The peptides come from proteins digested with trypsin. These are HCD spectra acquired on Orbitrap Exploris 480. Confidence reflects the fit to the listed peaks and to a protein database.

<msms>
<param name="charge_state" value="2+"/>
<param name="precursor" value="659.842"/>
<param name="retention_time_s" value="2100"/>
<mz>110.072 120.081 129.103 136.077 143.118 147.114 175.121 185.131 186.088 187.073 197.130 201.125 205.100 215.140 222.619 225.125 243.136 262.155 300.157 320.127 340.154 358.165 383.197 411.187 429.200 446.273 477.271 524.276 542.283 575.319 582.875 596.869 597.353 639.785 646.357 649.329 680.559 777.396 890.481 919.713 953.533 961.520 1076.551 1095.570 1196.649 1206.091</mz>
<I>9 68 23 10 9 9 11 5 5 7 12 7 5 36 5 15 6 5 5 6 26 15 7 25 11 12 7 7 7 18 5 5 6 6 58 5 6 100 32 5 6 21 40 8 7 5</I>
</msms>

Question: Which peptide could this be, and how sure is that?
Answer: ELDALMAEAISR (prob. 0.99)

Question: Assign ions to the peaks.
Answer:
175.121: y1
185.131: int AL
187.073: int DA
201.125: int IS
215.140: a2
225.125: b2-18
243.136: b2
262.155: y2
300.157: int LDA
340.154: b3-18
358.165: b3
411.187: b4-18
429.200: b4
446.273: y4
524.276: b5-18
542.283: b5
575.319: y5
646.357: y6
777.396: y7
890.481: y8
961.520: y9
1076.551: y10

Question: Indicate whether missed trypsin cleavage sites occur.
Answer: No missed cleavages.

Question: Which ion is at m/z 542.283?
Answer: m/z 542.283 is due to b5, that is, the first 5 residues (ELDAL), charge 1+.

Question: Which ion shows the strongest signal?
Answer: The peak at m/z 777.396 belongs to y7, i.e. the last 7 residues (MAEAISR), charge 1+.

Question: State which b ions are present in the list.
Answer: b2, b3, b4 and b5.